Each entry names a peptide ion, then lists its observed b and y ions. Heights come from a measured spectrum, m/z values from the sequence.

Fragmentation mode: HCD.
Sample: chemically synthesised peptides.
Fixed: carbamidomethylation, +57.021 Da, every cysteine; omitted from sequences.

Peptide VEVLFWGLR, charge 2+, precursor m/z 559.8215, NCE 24
175.119   60 y(1) | 229.118   1000 b(2) | 288.203   20 y(2) | 328.187   450 b(3) | 339.690   40 y(5)^2+ | 345.224   180 y(3) | 396.232   20 y(6)^2+ | 441.271   90 b(4) |
445.766   80 y(7)^2+ | 510.287   30 y(8)^2+ | 531.304   320 y(4) | 588.339   40 b(5) | 678.372   720 y(5) | 774.419   20 b(6) | 791.456   690 y(6) | 890.525   970 y(7) |
1019.567   120 y(8)

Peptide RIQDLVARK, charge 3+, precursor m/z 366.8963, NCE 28
147.113   50 y(1) | 187.629   10 y(3)^2+ | 199.629   40 b(3)^2+ | 237.163   70 y(4)^2+ | 257.143   30 b(4)^2+ | 270.192   180 b(2) | 293.705   60 y(5)^2+ | 303.214   30 y(2) |
374.251   590 y(3) | 398.251   130 b(3) | 473.319   640 y(4) | 476.788   10 b(8)^2+ | 513.278   1000 b(4) | 586.404   60 y(5) | 626.362   220 b(5) | 701.430   50 y(6)

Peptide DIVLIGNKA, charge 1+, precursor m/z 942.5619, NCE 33
218.150   80 y(2) | 229.118   350 b(2) | 328.187   1000 b(3) | 332.193   60 y(3) | 389.214   210 y(4) | 441.271   370 b(4) | 502.298   130 y(5) | 554.355   30 b(5) |
611.376   20 b(6) | 615.382   90 y(6) | 714.451   30 y(7)

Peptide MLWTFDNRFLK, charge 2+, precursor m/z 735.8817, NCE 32
147.113   286 y(1) | 245.132   413 b(2) | 260.197   48 y(2) | 431.211   127 b(3) | 470.256   63 y(7)^2+ | 520.780   190 y(8)^2+ | 532.259   111 b(4) | 613.819   857 y(9)^2+ |
670.362   238 y(10)^2+ | 677.409   444 y(5) | 792.436   238 y(6) | 939.505   667 y(7) | 1040.552   1000 y(8) | 1064.498   127 b(8) | 1211.567   79 b(9) | 1226.632   746 y(9) |
1324.651   127 b(10) | 1339.716   63 y(10)

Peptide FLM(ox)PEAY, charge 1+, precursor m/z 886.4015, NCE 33
182.081   150 y(1) | 253.118   90 y(2) | 261.160   500 b(2) | 382.161   60 y(3) | 408.195   720 b(3) | 479.214   1000 y(4) | 505.248   20 b(4) | 626.249   100 y(5) |
634.291   50 b(5) | 705.328   40 b(6)